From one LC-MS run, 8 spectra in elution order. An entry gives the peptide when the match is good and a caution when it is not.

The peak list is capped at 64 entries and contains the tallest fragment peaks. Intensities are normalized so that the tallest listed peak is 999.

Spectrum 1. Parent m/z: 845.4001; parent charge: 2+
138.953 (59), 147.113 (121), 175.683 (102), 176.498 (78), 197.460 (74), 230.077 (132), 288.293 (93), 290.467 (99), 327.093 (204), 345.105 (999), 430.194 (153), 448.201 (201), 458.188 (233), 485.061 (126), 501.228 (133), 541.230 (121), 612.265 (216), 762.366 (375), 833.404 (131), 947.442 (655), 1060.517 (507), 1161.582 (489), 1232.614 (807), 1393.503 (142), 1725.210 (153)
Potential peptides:
#1 N[Deamidated]GGDIATINATNVDADK | 98%
PTMs: deamidation on N1 | Explained intensity: 82% | Order taken from the database: N1-G3, T11-V13, D14-D16
Identified fragments: {"b(4)": 345.105, "y(12)": 1232.614, "y(9)": 947.442, "y(10)": 1060.517, "y(11)": 1161.582, "y(7)": 762.366, "b(5)": 458.188, "b(7)-H2O": 612.265, "b(4)-H2O": 327.093, "y(4)": 448.201, "y(4)-H2O": 430.194, "b(3)": 230.077, "y(8)": 833.404, "y(1)": 147.113}

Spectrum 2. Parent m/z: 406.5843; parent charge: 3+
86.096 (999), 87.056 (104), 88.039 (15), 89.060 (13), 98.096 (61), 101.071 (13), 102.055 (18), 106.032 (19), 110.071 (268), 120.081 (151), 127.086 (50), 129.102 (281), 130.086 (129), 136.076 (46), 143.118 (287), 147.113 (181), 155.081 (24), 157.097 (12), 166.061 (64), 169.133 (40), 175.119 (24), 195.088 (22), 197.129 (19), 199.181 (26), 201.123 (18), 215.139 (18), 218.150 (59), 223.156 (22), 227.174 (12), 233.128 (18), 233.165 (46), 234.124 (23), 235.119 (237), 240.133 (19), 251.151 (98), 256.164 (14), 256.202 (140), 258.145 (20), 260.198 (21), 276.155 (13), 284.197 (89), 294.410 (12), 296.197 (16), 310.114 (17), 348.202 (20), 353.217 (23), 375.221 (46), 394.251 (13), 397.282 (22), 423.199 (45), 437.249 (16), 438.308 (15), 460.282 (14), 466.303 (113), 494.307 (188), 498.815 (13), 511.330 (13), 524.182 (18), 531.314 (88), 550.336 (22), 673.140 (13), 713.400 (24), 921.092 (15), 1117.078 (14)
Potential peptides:
#1 [Carbamidomethyl]-ILLNNVPHIK | 70%
Identified fragments: {"imm(L/I)": 86.096, "a(1)": 143.118, "y(1)-H2O": 129.102, "imm(H)": 110.071, "internal PH": 235.119, "y(4)": 494.307, "y(1)": 147.113, "a(2)": 256.202, "y(1)-NH3": 130.086, "imm(N)": 87.056, "internal HI": 251.151, "b(2)": 284.197, "internal VP-CO": 169.133, "internal LL-CO": 199.181, "internal HI-CO": 223.156, "b(3)": 397.282, "y(2)": 260.198, "internal PHI": 348.202, "internal VP": 197.129, "b(4)": 511.330, "internal LL": 227.174}

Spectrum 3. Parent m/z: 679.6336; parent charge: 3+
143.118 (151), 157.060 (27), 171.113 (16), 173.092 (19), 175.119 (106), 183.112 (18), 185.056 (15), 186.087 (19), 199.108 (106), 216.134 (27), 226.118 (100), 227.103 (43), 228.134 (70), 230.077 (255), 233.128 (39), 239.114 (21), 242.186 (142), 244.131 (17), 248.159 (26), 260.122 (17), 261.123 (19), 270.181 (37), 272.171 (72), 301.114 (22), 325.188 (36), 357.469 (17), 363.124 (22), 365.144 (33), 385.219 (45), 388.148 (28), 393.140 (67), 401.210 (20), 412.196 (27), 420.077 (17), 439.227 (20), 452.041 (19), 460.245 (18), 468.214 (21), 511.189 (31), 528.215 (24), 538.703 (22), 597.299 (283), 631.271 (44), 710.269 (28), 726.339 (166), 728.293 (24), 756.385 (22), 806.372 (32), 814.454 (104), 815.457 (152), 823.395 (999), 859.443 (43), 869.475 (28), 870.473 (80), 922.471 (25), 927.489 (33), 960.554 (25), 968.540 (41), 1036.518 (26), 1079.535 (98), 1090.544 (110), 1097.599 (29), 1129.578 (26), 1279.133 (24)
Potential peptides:
#1 N[Deamidated]NYYTASADNVPEGTTYR | 55%
#2 NN[Deamidated]YYTASADNVPEGTTYR | 45%
The peaks do not settle the modification site.
Identified fragments (best match): {"y(7)": 823.395, "y(5)": 597.299, "b(2)": 230.077, "y(6)": 726.339, "y(1)": 175.119, "internal PE-CO": 199.108, "b(3)": 393.140, "internal PE": 227.103, "a(3)": 365.144, "y(7)-NH3": 806.372, "internal SADN": 388.148, "b(6)-H2O": 710.269, "y(7)++": 412.196, "y(9)": 1036.518, "y(8)": 922.471, "b(6)": 728.293, "internal ADN": 301.114, "y(3)": 439.227, "internal TA": 173.092, "internal TAS": 260.122}

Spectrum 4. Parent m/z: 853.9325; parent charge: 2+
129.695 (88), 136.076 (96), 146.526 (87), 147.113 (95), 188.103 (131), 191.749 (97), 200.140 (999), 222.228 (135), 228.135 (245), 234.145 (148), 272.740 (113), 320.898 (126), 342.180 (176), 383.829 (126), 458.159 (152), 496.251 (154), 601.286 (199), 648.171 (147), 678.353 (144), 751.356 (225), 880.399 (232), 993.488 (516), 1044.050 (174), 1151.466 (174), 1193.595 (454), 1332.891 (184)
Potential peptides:
#1 [Carbamidomethyl]-GLNTASLIEGGASASSSK | 70%
Identified fragments: {"a(2)": 200.140, "y(11)": 993.488, "y(13)": 1193.595, "b(2)": 228.135, "y(10)": 880.399, "y(9)": 751.356, "b(6)": 601.286, "b(3)": 342.180, "b(5)-H2O": 496.251, "y(2)": 234.145, "y(1)": 147.113}

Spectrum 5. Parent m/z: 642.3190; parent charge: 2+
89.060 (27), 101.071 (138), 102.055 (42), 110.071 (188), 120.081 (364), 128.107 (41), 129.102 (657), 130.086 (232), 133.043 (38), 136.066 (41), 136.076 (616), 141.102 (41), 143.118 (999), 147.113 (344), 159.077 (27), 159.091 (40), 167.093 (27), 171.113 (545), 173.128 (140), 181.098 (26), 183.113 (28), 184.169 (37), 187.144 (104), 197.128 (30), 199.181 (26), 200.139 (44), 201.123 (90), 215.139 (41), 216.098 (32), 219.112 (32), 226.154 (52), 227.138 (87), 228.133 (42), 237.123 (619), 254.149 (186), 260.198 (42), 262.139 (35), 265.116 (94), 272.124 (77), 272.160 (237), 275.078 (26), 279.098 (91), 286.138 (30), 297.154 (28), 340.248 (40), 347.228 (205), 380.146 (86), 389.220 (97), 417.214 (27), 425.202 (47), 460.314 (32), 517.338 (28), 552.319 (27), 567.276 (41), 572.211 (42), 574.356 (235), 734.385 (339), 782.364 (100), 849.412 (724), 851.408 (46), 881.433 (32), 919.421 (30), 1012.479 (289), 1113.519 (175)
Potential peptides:
#1 GLTYDC[Carbamidomethyl]GGLSLK | 99%
PTMs: carbamidomethylation on C6 | Explained intensity: 79% | Order taken from the database: G1-L2
Identified fragments: {"a(2)": 143.118, "y(8)": 849.412, "y(1)-H2O": 129.102, "internal TY-CO": 237.123, "imm(Y)": 136.076, "b(2)": 171.113, "y(1)": 147.113, "y(7)": 734.385, "y(9)": 1012.479, "b(3)": 272.160, "y(6)": 574.356, "y(1)-NH3": 130.086, "y(3)": 347.228, "b(3)-H2O": 254.149, "y(10)": 1113.519, "internal LS-CO": 173.128, "internal LT-CO": 187.144, "internal TY": 265.116, "internal YD": 279.098, "internal LS": 201.123, "internal TYD": 380.146, "internal GGL": 228.133, "y(2)": 260.198, "internal LT": 215.139, "imm(C(cam))": 133.043, "y(4)": 460.314, "internal LT-H2O": 197.128, "y(5)": 517.338, "internal LS-H2O": 183.113, "b(4)-H2O": 417.214, "internal C[Carbamidomethyl]GG": 275.078}

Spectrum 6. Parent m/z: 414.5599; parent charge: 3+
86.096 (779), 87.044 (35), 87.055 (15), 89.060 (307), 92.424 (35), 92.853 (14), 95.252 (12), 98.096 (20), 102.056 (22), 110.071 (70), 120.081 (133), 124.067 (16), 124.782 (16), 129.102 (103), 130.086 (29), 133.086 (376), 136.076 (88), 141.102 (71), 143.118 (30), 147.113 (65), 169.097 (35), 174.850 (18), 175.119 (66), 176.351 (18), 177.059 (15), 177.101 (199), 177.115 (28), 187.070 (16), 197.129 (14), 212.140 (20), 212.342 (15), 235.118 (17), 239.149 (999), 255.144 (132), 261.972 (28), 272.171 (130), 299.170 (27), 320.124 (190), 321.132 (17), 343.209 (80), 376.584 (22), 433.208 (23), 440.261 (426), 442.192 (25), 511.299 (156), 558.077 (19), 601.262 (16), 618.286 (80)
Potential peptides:
#1 [Carbamidomethyl]-FDLQGIAPAPR | 65%
#2 FD[Carbamidomethyl]LQGIAPAPR | 10%
The peaks do not settle the modification site.
Identified fragments (best match): {"imm(L/I)": 86.096, "y(4)": 440.261, "a(1)": 177.101, "b(2)": 320.124, "y(5)": 511.299, "imm(F)": 120.081, "y(2)-NH3": 255.144, "y(2)": 272.171, "b(5)": 618.286, "y(3)": 343.209, "internal AP-CO": 141.102, "y(1)": 175.119, "internal AP": 169.097, "internal LQG": 299.170, "b(3)": 433.208, "b(5)-NH3": 601.262}

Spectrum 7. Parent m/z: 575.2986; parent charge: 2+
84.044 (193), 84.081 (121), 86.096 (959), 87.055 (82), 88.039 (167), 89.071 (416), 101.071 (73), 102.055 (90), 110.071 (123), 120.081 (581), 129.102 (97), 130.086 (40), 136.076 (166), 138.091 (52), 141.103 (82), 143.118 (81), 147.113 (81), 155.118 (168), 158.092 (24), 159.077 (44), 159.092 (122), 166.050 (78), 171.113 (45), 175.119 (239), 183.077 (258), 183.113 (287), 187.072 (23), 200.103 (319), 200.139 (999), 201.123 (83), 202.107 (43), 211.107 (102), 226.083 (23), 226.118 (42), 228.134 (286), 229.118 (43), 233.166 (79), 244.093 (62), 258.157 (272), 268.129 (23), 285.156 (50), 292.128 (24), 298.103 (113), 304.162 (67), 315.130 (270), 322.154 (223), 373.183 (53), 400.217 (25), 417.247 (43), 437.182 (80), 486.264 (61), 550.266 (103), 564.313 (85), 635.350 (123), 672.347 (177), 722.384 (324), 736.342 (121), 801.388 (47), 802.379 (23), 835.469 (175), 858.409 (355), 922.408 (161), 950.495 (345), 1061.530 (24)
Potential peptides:
#1 AQDLSAFLER | 99%
PTMs: none | Explained intensity: 44% | Order taken from the database: A1-Q2
Identified fragments: {"imm(L/I)": 86.096, "imm(F)": 120.081, "y(8)": 950.495, "y(6)": 722.384, "b(2)": 200.103, "b(3)": 315.130, "b(2)-NH3": 183.077, "y(1)": 175.119, "imm(E-H2O)": 84.044, "y(7)": 835.469, "imm(D)": 88.039, "y(5)": 635.350, "b(3)-NH3": 298.103, "imm(E)": 102.055, "y(4)": 564.313, "imm(Q)": 101.071, "y(2)": 304.162, "y(3)": 417.247, "y(3)-NH3": 400.217, "y(1)-NH3": 158.092, "y(9)-NH3": 1061.530}

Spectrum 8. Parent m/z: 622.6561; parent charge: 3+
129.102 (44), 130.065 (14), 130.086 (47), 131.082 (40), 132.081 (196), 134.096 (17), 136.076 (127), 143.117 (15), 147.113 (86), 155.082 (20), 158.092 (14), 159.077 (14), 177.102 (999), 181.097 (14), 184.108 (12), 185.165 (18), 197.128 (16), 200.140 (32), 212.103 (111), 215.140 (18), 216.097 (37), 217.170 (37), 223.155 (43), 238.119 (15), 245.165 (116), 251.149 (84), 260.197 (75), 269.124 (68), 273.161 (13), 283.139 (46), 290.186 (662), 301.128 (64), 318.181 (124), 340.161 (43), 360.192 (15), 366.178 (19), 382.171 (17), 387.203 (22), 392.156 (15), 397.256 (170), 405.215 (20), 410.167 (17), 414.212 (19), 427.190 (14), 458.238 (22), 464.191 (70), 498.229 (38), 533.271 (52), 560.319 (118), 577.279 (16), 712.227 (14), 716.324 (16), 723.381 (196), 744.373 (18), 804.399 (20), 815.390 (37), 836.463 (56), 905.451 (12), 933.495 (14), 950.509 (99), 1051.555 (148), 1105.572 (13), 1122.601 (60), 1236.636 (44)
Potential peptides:
#1 [Carbamidomethyl]-FLSAGPNATNLYYHLK | 75%
Identified fragments: {"a(1)": 177.102, "a(2)": 290.186, "y(5)": 723.381, "y(3)": 397.256, "y(8)": 1051.555, "imm(Y)": 136.076, "b(2)": 318.181, "y(4)": 560.319, "internal PN": 212.103, "y(7)": 950.509, "y(1)": 147.113, "internal HL": 251.149, "y(2)": 260.197, "internal YYH": 464.191, "internal GPN": 269.124, "internal YH": 301.128, "y(9)": 1122.601, "y(6)": 836.463, "b(5)": 533.271, "y(1)-NH3": 130.086, "internal PNA": 283.139, "y(1)-H2O": 129.102, "y(10)": 1236.636, "internal HL-CO": 223.155, "internal AGPN": 340.161, "internal SA-CO": 131.082, "internal PNATN": 498.229, "internal TN": 216.097, "b(3)-H2O": 387.203, "b(4)-H2O": 458.238, "b(3)": 405.215, "internal GP": 155.082, "internal YHL": 414.212, "b(7)": 744.373, "internal LYYH": 577.279, "internal SA": 159.077, "y(9)-NH3": 1105.572, "internal PN-CO": 184.108}

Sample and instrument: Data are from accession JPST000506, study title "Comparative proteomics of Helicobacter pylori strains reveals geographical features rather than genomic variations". Recorded for this sample: organism: Helicobacter pylori. The protease here was trypsin.